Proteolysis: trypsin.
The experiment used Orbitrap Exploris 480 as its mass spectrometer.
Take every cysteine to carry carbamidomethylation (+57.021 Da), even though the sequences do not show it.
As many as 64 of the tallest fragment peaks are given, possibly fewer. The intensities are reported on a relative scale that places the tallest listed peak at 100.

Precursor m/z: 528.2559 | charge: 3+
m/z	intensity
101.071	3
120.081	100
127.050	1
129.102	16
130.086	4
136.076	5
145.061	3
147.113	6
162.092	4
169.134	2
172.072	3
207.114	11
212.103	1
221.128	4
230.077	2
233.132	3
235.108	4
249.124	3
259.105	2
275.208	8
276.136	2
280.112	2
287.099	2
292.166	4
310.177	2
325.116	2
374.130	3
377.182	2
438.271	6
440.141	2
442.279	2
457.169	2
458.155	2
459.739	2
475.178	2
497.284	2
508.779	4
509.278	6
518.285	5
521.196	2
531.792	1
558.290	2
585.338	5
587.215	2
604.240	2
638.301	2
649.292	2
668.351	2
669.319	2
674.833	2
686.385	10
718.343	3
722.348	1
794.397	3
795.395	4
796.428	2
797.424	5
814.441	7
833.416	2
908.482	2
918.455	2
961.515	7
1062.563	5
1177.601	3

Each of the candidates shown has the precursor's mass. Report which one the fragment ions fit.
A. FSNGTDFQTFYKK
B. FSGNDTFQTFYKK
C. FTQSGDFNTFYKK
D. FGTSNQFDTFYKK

Candidate B.

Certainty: 0.99
Marked peaks: immonium Q at 101.07, immonium F at 120.08, int. SG-18 at 127.05, y1-18 at 129.10, y1-17 at 130.09, immonium Y at 136.08, int. SG at 145.06, y1 at 147.11, int. GN at 172.07, a2 at 207.11, int. TF-28 at 221.13, int. ND at 230.08, b2 at 235.11, int. TF at 249.12, int. SGN at 259.11, y2 at 275.21, int. FQ at 276.14, int. GND at 287.10, int. YK at 292.17, int. SGND at 374.13, int. TFQ at 377.18, y3 at 438.27, b5 at 521.20, y8^2+ at 531.79, y4 at 585.34, b6-18 at 604.24, y11^2+ at 674.83, y5 at 686.39, y12^2+ at 718.34, y6-18 at 796.43, y6-17 at 797.42, y6 at 814.44, y7 at 961.52, y8 at 1062.56, y9 at 1177.60